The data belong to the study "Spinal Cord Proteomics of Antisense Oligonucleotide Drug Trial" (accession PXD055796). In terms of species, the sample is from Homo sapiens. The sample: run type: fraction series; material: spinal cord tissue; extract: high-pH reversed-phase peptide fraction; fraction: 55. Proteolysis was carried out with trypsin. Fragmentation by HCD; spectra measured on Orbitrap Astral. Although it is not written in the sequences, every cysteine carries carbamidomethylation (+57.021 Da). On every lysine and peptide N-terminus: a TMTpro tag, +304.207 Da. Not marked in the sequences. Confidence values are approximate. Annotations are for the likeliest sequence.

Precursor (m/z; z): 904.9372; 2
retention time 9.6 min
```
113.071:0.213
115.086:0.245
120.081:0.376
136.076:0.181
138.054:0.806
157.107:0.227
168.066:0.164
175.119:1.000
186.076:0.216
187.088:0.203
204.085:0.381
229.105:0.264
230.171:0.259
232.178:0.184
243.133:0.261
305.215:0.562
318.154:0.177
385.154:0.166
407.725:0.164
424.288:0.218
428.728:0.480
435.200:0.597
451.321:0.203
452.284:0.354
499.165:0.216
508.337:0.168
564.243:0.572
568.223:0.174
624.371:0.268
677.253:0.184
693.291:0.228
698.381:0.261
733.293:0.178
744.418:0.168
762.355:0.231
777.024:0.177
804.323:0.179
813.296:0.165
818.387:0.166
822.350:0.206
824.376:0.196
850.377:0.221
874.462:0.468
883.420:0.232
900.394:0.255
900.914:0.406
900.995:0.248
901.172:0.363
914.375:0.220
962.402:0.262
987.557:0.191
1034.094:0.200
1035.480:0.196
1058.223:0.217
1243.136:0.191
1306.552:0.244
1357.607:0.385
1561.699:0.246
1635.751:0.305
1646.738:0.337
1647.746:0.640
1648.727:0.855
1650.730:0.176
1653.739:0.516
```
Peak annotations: y(1) +R = 175.119; y(3) +ME = 435.200; y(4) +E = 564.243; y(5) +E = 693.291; y(11) = 1357.607; b(1) +F = 452.284; b(5) = 874.462; b(6) +L = 987.557; y(1)-H2O = 157.107; y(6)-H2O = 804.323; b(3)-H2O = 698.381; a(1) = 424.288; F immonium = 120.081; Y immonium = 136.076; intact tag = 305.215
Plausible peptides:
- FTYSALEEEMER	0.99
Elemental formula: C73[13C]7H122N16[15N]2O27S
Theoretical neutral mass: 1807.8623 Da
Mass error: -1.4 ppm
Intensity explained: 30%
Backbone bonds with an ion: 7 of 11
Protein: Heme oxygenase 2 (HMOX2, P30519)
Location: 76-87
Taxon: Homo sapiens
Neutral mass: 1807.860 Da
Termini: one end was not made by the enzyme
Stretches of unproven order: T2-A5, M10-E11